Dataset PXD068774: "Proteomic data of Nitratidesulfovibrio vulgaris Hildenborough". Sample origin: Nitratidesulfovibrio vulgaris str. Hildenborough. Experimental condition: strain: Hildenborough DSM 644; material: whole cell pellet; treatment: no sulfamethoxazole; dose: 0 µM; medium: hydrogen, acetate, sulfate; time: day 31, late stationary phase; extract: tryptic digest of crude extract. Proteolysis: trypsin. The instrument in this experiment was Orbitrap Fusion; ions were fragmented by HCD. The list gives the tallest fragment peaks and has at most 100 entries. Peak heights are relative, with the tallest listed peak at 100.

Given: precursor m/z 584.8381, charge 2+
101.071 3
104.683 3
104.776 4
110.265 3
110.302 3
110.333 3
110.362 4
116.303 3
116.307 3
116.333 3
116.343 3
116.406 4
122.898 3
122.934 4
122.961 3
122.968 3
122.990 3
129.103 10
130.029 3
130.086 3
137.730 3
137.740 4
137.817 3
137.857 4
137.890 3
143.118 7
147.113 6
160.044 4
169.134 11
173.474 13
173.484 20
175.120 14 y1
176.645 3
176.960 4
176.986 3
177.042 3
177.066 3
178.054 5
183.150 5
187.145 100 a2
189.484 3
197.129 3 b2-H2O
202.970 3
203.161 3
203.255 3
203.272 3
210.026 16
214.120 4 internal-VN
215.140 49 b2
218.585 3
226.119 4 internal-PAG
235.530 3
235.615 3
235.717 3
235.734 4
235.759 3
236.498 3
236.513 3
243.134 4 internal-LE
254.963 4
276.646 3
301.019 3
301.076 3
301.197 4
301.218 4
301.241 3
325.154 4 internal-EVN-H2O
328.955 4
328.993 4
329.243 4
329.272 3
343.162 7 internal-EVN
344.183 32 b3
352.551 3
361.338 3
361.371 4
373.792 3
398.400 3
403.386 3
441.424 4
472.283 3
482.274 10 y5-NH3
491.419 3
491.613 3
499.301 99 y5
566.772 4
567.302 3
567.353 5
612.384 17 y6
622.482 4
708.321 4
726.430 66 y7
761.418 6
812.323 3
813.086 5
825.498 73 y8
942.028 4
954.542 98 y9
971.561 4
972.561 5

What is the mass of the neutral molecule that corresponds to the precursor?
By the relation M = (m/z − 1.00728) × 2, M is 1167.662 Da.

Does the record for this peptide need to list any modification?
Negative.

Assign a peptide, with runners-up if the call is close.
TLEVNIPAGVR
Estimated confidence: high

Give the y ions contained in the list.
y1, y5, y6, y7, y8 and y9.